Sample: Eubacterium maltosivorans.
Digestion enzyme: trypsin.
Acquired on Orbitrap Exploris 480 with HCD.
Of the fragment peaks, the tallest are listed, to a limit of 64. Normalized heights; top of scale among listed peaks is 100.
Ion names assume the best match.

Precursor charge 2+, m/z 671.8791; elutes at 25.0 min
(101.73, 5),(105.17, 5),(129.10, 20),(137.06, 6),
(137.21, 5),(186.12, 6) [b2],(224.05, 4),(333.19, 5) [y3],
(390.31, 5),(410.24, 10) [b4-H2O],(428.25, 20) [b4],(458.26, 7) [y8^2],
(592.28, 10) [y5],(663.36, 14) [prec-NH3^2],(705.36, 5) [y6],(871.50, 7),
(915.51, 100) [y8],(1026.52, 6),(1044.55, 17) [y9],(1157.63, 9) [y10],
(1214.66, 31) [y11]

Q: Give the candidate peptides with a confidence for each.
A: KGLEPILQMTGR, 0.99